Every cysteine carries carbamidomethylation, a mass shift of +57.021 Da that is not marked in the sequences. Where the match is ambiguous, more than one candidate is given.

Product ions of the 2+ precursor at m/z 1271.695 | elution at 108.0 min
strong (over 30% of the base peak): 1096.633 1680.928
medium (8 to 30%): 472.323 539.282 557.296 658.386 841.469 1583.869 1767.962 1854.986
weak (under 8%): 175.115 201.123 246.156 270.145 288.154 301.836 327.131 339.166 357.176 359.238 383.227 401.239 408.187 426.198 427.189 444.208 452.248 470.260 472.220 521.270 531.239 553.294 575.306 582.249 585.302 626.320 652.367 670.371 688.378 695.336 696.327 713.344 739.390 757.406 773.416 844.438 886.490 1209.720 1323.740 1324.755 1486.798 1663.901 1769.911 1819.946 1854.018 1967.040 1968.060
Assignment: STVSSLLSSPPYNLPIIDADLLAR (0.99)
Mods: none
Molecular formula: C114H188N28O37
Monoisotopic mass: 2541.3690 Da
Protein match: Dephospho-CoA kinase (SMACR_06457, A0A8S8ZNR2)
Taxon: Sordaria macrospora
Neutral mass: 2541.375 Da
Stretches of unproven order: S1-V3, S4-L6, P15-I16, A19-D20, A23-R24
What each peak is: y15 1680.928 | y10 1096.633 | y17 1854.986 | y16 1767.962 | y6 658.386 | b6-H2O 557.296 | y14 1583.869 | y4 472.323 | PPYNL internal 585.302 | y11 1209.720 | b5-H2O 444.208 | y18 1968.060 | y7 773.416 | b3-H2O 270.145 | b7-H2O 670.371 | b6 575.306 | y8 886.490 | b4-H2O 357.176 | y15-NH3 1663.901 | SSLL internal 401.239 | PPYN internal 472.220 | y13 1486.798 | b3 288.154 | y2 246.156 | y12 1323.740 | b7 688.378 | y3 359.238 | b8-H2O 757.406 | b9-H2O 844.438 | TV internal 201.123

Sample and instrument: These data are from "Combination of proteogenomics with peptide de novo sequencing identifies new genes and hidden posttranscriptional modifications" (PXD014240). Organism(s): Sordaria macrospora. Sample details: strain: R19027 (wild type); genotype: wild type; genome: PRJNA391581; material: mycelium; time: 7 days; medium: BMM liquid medium; method: trypsin digestion, pH 8. Proteins were proteolysed with trypsin.